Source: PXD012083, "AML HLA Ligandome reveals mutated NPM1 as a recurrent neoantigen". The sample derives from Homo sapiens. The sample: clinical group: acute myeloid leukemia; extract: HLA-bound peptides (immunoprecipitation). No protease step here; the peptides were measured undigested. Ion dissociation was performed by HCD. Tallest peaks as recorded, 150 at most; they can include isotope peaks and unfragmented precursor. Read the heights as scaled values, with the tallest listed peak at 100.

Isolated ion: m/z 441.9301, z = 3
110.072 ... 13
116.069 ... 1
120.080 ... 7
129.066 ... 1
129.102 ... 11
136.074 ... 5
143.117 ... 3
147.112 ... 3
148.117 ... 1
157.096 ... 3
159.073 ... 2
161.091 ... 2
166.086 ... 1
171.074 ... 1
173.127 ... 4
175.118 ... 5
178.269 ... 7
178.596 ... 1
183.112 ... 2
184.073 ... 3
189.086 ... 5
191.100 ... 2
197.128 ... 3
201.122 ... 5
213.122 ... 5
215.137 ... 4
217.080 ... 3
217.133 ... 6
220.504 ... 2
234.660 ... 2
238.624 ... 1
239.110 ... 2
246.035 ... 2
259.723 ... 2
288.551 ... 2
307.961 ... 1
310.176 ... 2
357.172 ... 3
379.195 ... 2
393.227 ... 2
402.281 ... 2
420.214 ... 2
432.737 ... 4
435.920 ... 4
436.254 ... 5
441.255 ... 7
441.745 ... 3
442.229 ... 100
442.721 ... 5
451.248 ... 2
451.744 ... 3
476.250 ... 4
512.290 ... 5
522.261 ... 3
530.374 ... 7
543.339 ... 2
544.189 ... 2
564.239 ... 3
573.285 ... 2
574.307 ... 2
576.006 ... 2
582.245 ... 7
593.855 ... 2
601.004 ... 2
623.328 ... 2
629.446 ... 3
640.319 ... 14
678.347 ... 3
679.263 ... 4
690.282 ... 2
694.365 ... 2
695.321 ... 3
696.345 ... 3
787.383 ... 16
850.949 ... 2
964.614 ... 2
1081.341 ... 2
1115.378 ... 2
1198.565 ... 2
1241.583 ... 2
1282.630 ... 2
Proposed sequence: HTVEDLVKVRK
Match confidence: firm
Runners-up: -
Cleavages seen: 7 of 10
Protein: DNA polymerase epsilon catalytic subunit A (POLE, Q07864)
Species: Homo sapiens
Marked peaks: H immonium 110.072, y1-H2O 129.102, y1 147.112, b2 239.110, y3 402.281, p-H2O^3 435.920, p-NH3^3 436.254, y4 530.374, y9^2 543.339, b5-H2O 564.239, b5 582.245, y10^2 593.855, y5 629.446, b6 695.321